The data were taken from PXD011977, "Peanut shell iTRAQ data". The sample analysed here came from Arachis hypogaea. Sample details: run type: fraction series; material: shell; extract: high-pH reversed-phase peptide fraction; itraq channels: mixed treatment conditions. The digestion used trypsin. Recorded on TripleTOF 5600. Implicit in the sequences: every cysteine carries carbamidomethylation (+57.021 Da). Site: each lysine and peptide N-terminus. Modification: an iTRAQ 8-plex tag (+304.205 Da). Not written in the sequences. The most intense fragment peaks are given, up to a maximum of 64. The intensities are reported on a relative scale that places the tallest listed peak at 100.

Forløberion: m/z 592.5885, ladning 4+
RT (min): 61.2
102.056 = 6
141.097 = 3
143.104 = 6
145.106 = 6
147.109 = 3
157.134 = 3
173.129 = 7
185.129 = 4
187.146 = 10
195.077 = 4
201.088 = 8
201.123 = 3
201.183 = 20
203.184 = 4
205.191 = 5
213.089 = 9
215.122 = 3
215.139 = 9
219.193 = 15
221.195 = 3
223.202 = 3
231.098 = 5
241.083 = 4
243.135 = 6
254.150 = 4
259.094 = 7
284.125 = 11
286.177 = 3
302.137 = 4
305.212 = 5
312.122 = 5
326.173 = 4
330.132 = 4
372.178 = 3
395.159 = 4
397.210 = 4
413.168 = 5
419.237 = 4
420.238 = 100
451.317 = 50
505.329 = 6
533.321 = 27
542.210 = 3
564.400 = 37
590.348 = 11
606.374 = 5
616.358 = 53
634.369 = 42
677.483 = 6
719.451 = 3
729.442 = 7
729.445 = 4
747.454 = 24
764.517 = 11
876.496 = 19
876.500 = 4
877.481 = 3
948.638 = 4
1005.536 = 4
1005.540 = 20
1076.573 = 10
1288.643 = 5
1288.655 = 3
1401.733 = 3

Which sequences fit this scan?
1. DLTLEEAETIALSILK | high

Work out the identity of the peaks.
420.24 = b1 | 616.36 = b3-H2O | 451.32 = y1 | 634.37 = b3 | 564.40 = y2 | 533.32 = b2 | 747.45 = b4 | 1005.54 = b6 | 764.52 = y4 | 187.15 = internal LT-CO | 1076.57 = b7 | 213.09 = internal ET-H2O | 215.14 = internal LT | 201.09 = internal EA | 173.13 = internal LS-CO | 259.09 = internal EE | 102.06 = Imm-E | 677.48 = y3 | 243.14 = internal LE | 505.33 = a2 | 305.21 = whole tag | 606.37 = a3 | 231.10 = internal ET | 185.13 = internal IA | 241.08 = internal EE-H2O | 729.45 = b4-H2O | 948.64 = y6 | 876.50 = b5 | 1288.66 = b9-H2O | 157.13 = internal IA-CO | 286.18 = internal TIA | 201.12 = internal LS | 372.18 = internal LEE | 1401.73 = b10-H2O

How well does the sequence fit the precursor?
-22.0 ppm, based on a calculated m/z of 592.6015.

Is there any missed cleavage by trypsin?
Missed sites: 0.

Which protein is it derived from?
Proteasome alpha-type subunits domain-containing protein (Ahy_B09g099764, A0A444XVQ8), residues 304 to 319; it is shared, with other genes numbering 1.

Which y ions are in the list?
y1, y2, y3, y4 and y6.